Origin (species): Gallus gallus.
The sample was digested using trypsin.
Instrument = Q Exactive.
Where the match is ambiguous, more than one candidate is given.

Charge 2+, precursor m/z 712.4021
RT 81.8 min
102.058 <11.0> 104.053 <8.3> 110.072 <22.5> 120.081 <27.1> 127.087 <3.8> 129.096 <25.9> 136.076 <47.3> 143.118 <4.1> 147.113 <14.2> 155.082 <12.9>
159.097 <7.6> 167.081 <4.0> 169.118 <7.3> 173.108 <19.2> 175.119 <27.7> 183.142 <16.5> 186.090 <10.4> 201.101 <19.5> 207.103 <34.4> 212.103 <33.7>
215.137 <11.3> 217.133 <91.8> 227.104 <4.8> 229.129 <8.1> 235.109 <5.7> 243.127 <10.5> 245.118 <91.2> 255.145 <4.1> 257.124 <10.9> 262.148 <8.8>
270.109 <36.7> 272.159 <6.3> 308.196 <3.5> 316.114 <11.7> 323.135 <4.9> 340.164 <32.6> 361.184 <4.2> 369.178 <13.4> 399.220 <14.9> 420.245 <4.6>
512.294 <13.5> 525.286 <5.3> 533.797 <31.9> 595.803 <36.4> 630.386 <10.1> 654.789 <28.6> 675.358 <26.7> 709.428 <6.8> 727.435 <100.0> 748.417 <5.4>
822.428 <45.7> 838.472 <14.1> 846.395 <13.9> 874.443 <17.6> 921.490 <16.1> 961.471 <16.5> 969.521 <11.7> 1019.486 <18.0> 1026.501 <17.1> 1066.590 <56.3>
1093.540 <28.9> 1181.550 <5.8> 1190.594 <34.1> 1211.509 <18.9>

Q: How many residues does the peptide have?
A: 13 residues.

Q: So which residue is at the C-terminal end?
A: Lysine, symbol K.

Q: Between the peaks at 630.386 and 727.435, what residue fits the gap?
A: Difference 97.049, in line with proline (P) (residue mass 97.053).

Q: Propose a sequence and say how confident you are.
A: MIIPNQPPLTATK
How sure: very high, 99%

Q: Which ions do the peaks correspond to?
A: {"y7": 727.435, "y10": 1066.590, "int. PNQ": 340.164, "y10 2+": 533.797, "b8-NH3": 874.443, "y1": 147.113, "y8-NH3": 838.472, "y6": 630.386, "M immonium": 104.053, "y7-H2O": 709.428, "y10-NH3 2+": 525.286, "y4": 420.245, "int. PPL": 308.196}

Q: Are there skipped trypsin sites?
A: No missed cleavages.

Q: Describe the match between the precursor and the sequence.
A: Calc. m/z 712.4025, error -0.6 ppm.

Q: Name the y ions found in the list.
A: y1, y4, y6, y7 and y10.